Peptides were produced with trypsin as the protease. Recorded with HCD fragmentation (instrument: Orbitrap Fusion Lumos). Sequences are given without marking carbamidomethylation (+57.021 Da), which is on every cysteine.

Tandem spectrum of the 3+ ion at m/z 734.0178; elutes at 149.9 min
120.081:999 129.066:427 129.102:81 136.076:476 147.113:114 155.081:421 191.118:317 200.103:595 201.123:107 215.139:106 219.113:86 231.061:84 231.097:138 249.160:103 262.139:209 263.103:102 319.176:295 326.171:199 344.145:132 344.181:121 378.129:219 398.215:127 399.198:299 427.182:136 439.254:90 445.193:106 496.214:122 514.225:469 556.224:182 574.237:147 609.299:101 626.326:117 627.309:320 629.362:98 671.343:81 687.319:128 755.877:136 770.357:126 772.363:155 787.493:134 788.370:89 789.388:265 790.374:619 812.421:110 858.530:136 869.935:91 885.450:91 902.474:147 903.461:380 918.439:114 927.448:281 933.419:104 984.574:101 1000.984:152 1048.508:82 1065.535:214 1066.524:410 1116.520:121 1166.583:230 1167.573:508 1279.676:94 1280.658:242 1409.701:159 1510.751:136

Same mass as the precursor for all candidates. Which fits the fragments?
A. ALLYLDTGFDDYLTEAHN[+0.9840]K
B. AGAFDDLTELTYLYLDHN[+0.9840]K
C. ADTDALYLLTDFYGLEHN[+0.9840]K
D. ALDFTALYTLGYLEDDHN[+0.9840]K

B, sequence AGAFDDLTELTYLYLDHN[+0.9840]K. Matched b and y ion counts: 4 for A, 19 for B, 4 for C and 5 for D.

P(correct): 0.99
Annotated peaks:
120.081 → imm. F
129.066 → b2
129.102 → y1-18
136.076 → imm. Y
147.113 → y1
191.118 → internal AF-28
200.103 → b3
215.139 → internal LT
219.113 → internal AF
231.061 → internal DD
231.097 → internal TE
262.139 → y2
263.103 → internal FD
326.171 → internal LTE-18
344.145 → internal DDL
344.181 → internal LTE
378.129 → internal FDD
399.198 → y3
445.193 → internal DDLT
496.214 → y4-18
514.225 → y4
609.299 → y5-18
627.309 → y5
755.877 → y12^2+
772.363 → y6-18
790.374 → y6
812.421 → y13^2+
869.935 → y14^2+
885.450 → y7-18
903.461 → y7
918.439 → y15-18^2+
927.448 → y15^2+
1000.984 → y16^2+
1048.508 → y8-18
1066.524 → y8
1116.520 → b11-18
1167.573 → y9
1280.658 → y10
1409.701 → y11
1510.751 → y12